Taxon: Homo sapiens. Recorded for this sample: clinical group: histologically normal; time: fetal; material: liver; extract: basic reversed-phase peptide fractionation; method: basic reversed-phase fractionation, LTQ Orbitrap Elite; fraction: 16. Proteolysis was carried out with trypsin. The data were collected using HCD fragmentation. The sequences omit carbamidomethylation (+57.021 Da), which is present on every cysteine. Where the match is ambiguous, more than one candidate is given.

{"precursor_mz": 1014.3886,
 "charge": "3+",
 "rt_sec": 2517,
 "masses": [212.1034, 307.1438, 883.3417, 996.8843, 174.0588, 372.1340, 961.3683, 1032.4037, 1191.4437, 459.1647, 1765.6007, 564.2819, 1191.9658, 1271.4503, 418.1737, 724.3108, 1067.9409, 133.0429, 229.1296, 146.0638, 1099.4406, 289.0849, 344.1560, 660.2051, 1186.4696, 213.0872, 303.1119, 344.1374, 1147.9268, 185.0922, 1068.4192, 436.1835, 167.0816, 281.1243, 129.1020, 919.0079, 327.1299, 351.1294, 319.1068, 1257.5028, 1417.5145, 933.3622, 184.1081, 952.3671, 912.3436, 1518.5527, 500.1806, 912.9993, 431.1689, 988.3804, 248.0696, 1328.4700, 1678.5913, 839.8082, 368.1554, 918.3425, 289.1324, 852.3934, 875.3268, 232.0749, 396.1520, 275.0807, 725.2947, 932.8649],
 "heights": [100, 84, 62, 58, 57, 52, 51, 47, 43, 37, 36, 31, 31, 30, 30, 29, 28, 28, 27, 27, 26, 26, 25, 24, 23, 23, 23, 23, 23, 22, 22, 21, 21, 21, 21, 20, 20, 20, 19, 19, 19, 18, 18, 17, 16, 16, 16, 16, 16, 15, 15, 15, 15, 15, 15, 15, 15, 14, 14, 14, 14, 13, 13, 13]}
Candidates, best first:
* (ac)-MDPNCSCAAAGVSCTCASSCKCKECK (90%)
Matched intensity: 43%
Bond coverage: 12 of 25
Protein match: Metallothionein-1G (MT1G, P13640)
Protein positions: 1-26
Observed mass: 3040.144 Da
Order taken from the database: P3-N4, S6-C7, A8-G11, S13-C20, C25-K26
Peaks accounted for: y2 at 307.1438 | y3 at 436.1835 | y4 at 564.2819 | y5 at 724.3108 | y6 at 852.3934 | y14 2+ at 883.3417 | y15 2+ at 932.8649 | y19 2+ at 1067.9409 | b1 at 174.0588 | b2 at 289.0849 | b4 at 500.1806 | b5 at 660.2051 | y1-H2O at 129.1020 | y2-H2O at 289.1324 | y3-H2O at 418.1737 | y16-H2O 2+ at 952.3671 | y17-NH3 2+ at 988.3804 | a1 at 146.0638 | int. CAA at 303.1119 | int. SCA at 319.1068 | int. DPN at 327.1299 | int. PNC at 372.1340 | int. PNCS at 459.1647 | imm C(cam) at 133.0429 | y15 2+ M+1 at 933.3622